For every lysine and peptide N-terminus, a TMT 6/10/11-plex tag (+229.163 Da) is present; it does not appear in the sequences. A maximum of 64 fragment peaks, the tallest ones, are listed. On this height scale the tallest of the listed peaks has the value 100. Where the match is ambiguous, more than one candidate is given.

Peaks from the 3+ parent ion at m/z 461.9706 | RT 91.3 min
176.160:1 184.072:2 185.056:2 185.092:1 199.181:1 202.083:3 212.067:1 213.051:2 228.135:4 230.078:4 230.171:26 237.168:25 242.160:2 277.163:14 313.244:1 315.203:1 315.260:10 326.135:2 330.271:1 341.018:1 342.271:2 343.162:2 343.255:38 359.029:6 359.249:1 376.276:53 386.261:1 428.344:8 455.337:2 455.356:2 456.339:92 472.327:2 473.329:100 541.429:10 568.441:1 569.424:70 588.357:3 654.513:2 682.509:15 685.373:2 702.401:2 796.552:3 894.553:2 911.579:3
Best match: LLILNDPK
How sure: 99%
Modified residues: only the fixed ones | Formula: C59[13C]8H116N12[15N]2O16 | Mass error: -0.2 ppm | Intensity explained: 91% | Organism: Drosophila melanogaster | Stretches of unproven order: none
Peaks accounted for: 376.276 is y1+, 473.329 is y2+, 237.168 is y2++, 588.357 is y3+, 702.401 is y4+, 343.255 is b1+, 456.339 is b2+, 569.424 is b3+, 682.509 is b4+, 796.552 is b5+, 911.579 is b6+, 359.249 is y1-NH3+, 685.373 is y4-NH3+, 894.553 is b6-NH3+, 315.260 is a1+, 428.344 is a2+, 541.429 is a3+, 654.513 is a4+, 202.083 is internal ND-CO, 228.135 is internal LN, 230.078 is internal ND, 343.162 is internal LND, 230.171 is intact tag

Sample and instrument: Species sampled: Drosophila melanogaster. Conditions of this sample: run type: fraction series; strain: w1118; material: thorax (skeletal muscle), male; mixed conditions: age 1 week and 8 weeks; fraction: 14. Proteins were proteolysed with trypsin. Acquired on Orbitrap Fusion with HCD.